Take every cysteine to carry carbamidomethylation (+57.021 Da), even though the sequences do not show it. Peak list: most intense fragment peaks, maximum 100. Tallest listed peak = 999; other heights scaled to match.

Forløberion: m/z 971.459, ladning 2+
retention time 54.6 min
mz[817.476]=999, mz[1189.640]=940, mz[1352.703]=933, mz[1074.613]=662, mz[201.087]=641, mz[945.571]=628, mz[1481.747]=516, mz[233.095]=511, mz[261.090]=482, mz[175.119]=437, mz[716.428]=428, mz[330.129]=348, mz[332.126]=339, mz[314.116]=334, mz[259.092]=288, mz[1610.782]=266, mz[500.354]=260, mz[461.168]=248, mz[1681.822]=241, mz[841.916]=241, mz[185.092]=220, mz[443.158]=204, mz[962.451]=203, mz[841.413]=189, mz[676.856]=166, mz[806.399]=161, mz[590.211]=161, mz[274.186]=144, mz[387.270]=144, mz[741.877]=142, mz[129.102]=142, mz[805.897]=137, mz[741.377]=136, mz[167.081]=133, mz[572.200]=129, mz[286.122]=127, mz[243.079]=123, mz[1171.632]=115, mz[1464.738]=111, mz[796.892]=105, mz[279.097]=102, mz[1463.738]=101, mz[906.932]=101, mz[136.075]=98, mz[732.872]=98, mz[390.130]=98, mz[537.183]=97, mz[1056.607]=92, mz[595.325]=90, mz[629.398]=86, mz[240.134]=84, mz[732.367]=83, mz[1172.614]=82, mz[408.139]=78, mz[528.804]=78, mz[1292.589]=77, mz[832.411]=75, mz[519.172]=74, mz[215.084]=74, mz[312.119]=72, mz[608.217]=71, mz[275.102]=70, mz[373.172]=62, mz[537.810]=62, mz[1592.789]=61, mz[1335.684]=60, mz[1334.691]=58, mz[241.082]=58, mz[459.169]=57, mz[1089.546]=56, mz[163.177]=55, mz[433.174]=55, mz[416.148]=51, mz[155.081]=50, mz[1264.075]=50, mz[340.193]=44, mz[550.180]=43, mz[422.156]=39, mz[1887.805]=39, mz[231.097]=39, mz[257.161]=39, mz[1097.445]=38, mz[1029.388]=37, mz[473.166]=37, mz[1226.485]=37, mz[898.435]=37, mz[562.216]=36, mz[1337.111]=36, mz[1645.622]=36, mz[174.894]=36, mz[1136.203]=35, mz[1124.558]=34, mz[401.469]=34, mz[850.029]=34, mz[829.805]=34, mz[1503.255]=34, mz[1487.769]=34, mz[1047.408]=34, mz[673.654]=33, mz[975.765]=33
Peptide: EMAEEYDEKTSELLVR
How sure: 0.99
Modifications: none; Molecular formula: C82H132N20O32S; Precursor neutral mass: 1940.903 Da; Order not fixed by the main ion series: none
What each peak is: 817.48 y7, 1189.64 y10, 1352.70 y11, 1074.61 y9, 201.09 AE internal, 945.57 y8, 1481.75 y12, 233.10 a2, 261.09 b2, 175.12 y1, 716.43 y6, 330.13 AEE internal, 332.13 b3, 314.12 b3-H2O, 259.09 EE internal, 1610.78 y13, 500.35 y4, 461.17 b4, 1681.82 y14, 841.92 y14^2 isotope, 443.16 b4-H2O, 962.45 prec-H2O^2, 841.41 y14^2, 676.86 y11^2, 806.40 y13^2 isotope, 590.21 b5, 274.19 y2, 387.27 y3, 741.88 y12^2 isotope, 805.90 y13^2, 741.38 y12^2, 572.20 b5-H2O, 243.08 b2-H2O, 1171.63 y10-H2O, 1464.74 y12-H2O isotope, 796.89 y13-H2O^2, 279.10 YD internal, 1463.74 y12-H2O, 906.93 y15^2, 136.08 Y immonium, 732.87 y12-H2O^2 isotope, 390.13 EYD-H2O internal, 537.18 EEYD internal, 1056.61 y9-H2O, 595.33 y10^2, 629.40 y5, 732.37 y12-H2O^2, 1172.61 y10-NH3, 408.14 EYD internal, 528.80 y9-H2O^2, 832.41 y14-H2O^2, 312.12 AEE-H2O internal, 373.17 DEK internal, 537.81 y9^2, 1592.79 y13-H2O, 1335.68 y11-NH3, 1334.69 y11-H2O, 241.08 EE-H2O internal, 433.17 a4, 422.16 EEY internal, 231.10 EE-CO internal, 257.16 y2-NH3, 1226.49 b10, 562.22 a5

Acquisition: The sample material stems from Homo sapiens. Conditions of this sample: clinical group: histologically normal; time: adult; material: ovary; extract: SDS-PAGE gel protein fractionation; method: gel fractionation, LTQ Orbitrap Elite; fraction: 21. Proteolytic enzyme: trypsin. Fragmentation: HCD.